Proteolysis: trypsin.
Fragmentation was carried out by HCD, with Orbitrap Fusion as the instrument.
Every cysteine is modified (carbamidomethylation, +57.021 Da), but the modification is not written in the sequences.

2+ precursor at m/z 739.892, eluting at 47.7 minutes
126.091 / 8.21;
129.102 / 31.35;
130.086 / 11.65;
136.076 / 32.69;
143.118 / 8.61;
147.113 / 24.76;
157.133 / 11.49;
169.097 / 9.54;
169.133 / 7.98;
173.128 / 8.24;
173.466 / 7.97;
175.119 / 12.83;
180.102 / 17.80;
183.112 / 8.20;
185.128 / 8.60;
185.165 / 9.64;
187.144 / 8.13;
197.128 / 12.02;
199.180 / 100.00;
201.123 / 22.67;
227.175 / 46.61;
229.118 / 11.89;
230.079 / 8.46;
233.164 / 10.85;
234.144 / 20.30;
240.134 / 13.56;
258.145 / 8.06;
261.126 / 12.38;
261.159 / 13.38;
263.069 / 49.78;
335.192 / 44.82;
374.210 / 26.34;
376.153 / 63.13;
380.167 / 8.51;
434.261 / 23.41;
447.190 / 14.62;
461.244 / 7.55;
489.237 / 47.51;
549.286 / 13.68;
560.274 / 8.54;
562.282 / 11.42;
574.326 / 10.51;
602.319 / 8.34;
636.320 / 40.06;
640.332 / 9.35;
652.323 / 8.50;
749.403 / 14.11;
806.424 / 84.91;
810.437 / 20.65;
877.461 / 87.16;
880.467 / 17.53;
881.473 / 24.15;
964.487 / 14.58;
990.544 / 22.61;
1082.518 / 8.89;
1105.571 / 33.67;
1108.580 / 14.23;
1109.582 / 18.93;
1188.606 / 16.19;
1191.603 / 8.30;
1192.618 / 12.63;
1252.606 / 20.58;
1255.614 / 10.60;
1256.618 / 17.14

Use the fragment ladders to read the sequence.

Precursor (2+) at m/z 739.892: neutral mass 1477.769 Da.

y ladder (C-terminus first), start = water + proton (19.018):
y1 147.113: +128.095 = K
y2 234.144: +87.031 = S
y3 335.192: +101.048 = T
y4 434.261: +99.069 = V
y5 549.286: +115.025 = D
y6 636.320: +87.034 = S
y7 749.403: +113.083 = L/I
y8 806.424: +57.021 = G
y9 877.461: +71.037 = A
y10 990.544: +113.083 = L/I
y11 1105.571: +115.027 = D
y12 1252.606: +147.035 = M(+15.99)
Whole peptide (MH+) minus the last y ion: 226.17 = tentatively L/I + L/I

Start at 1.007 (a proton) and follow the b series from the N-terminus:
b2 227.175: +226.168 = tentatively L/I + L/I
b3 374.210: +147.035 = M(+15.99)
b4 489.237: +115.027 = D
b5 602.319: +113.082 = L/I

These singly charged ions give only part of the sequence: [226.168 Da]M[Oxidation]DLAGLSDVTSK. Any L could be I.

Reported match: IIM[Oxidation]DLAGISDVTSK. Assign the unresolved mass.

226.168: II, 226.168 by calculation
Calculated mass 1477.770 Da; observed 1477.769 Da.

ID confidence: 0.99
Assignments: y1-18 at 129.102 | y1-17 at 130.086 | y1 at 147.113 | int(LA-28) at 157.133 | int(IS-28) at 173.128 | int(IS-18) at 183.112 | int(LA) at 185.128 | a2 at 199.180 | int(IS) at 201.123 | b2 at 227.175 | int(DL) at 229.118 | y2 at 234.144 | int(GIS-18) at 240.134 | int(GIS) at 258.145 | int(IM[Oxidation]) at 261.126 | int(M[Oxidation]D) at 263.069 | y3 at 335.192 | b3 at 374.210 | int(IM[Oxidation]D) at 376.153 | y4 at 434.261 | int(M[Oxidation]DLA) at 447.190 | a4 at 461.244 | b4 at 489.237 | y5 at 549.286 | a5 at 574.326 | b5 at 602.319 | y6 at 636.320 | y7 at 749.403 | y8 at 806.424 | y9 at 877.461 | y10 at 990.544 | y11 at 1105.571 | y12-64 at 1188.606 | y12 at 1252.606